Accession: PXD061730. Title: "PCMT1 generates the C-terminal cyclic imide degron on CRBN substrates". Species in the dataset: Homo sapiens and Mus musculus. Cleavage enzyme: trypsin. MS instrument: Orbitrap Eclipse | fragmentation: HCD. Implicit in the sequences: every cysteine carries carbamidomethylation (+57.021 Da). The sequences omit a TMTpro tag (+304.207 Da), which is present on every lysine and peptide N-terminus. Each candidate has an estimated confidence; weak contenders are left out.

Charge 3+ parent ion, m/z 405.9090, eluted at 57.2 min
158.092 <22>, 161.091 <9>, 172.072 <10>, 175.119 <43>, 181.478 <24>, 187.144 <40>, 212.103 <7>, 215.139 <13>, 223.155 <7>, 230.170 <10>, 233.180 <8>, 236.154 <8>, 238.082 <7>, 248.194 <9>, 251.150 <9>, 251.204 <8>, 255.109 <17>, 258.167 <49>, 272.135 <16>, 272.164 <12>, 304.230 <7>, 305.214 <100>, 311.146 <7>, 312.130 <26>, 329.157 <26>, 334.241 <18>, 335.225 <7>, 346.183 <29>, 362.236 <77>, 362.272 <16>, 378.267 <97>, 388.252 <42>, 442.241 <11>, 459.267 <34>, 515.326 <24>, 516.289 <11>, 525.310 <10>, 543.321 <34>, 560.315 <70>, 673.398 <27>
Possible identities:
  THLTIGNR (0.99)
Error: -0.4 ppm
Matched intensity: 63%
Bond coverage: 5 of 7
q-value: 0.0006
Labelled peaks: y1-NH3 (158.092); internal GN (172.072); y1 (175.119); internal LT-CO (187.144); internal LT (215.139); internal HL-CO (223.155); internal HL (251.150); y2-NH3 (272.135); b2(2+) (272.164); intact tag (305.214); y3-NH3 (329.157); y3 (346.183); a1 (378.267); y4-NH3 (442.241); y4 (459.267); a2 (515.326); b2-H2O (525.310); b2 (543.321); y5 (560.315); y6 (673.398)